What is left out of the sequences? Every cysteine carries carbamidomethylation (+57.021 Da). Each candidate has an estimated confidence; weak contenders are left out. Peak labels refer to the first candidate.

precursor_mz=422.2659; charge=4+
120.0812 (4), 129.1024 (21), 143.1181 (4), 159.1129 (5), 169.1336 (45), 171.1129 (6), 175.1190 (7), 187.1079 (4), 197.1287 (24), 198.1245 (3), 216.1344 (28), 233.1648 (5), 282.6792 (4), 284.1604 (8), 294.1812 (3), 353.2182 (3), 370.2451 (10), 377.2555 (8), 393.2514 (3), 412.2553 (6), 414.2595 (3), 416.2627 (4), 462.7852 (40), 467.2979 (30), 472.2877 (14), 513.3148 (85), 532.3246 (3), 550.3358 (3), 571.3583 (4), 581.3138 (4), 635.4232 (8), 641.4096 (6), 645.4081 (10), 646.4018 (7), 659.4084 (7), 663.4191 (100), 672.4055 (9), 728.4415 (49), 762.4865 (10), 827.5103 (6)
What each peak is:
| m/z | ion |
|---|---|
| 175.1190 | y_1 |
| 416.2627 | y_4 |
| 513.3148 | y_5 |
| 641.4096 | y_6 |
| 728.4415 | y_7 |
| 827.5103 | y_8 |
| 414.2595 | y_8++ |
| 462.7852 | y_9++ |
| 370.2451 | b_3 |
| 467.2979 | b_4 |
| 282.6792 | b_5++ |
| 663.4191 | b_6 |
| 762.4865 | b_7 |
| 353.2182 | b_3-NH3 |
| 645.4081 | b_6-H2O |
| 635.4232 | a_6 |
| 159.1129 | int. VS-CO |
| 169.1336 | int. PV-CO |
| 187.1079 | int. VS |
| 197.1287 | int. PV |
| 198.1245 | int. SK-H2O |
| 216.1344 | int. SK |
| 284.1604 | int. PVS |
| 294.1812 | int. PPV |
| 393.2514 | int. PPVV |
| 412.2553 | int. PVSK |
Peptide candidates:
1) KQLPPVVPVSKPGALR [near certain]
PTMs: none
Explained intensity: 84%
Bonds covered: 11 of 15
Source protein: Telethonin (TCAP, O15273)
Protein positions: 138-153
Species: Homo sapiens
Precursor neutral mass: 1685.034 Da
Residues the ladder does not order: K1-L3, G13-L15

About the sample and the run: The sample was prepared from Homo sapiens. Note that fragmentation was by HCD.